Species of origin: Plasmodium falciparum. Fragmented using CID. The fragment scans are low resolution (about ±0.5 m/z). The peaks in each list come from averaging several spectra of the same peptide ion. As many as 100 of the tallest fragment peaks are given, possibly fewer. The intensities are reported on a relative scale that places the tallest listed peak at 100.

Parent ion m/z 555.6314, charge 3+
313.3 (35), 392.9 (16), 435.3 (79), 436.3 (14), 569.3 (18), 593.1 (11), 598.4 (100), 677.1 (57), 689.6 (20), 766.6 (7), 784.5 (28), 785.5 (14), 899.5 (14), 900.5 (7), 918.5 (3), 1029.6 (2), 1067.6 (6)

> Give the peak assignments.
598.4,y4
435.3,y3
677.1,y10^2
313.3,b3
784.5,y5
689.6,b11^2
392.9,y5^2
899.5,y6
436.3,y3 M+1
785.5,y5 M+1
766.6,b7
900.5,y6 M+1
1067.6,b9

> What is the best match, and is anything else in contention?
KLAPLNEDWYFIR
Assignment confidence: 0.99

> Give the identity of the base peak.
For m/z 598.4, the assignment is y4: the last 4 residues (YFIR), charge 1+.

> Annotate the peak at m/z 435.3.
m/z 435.3 represents y3, namely the last 3 residues (FIR), charge 1+.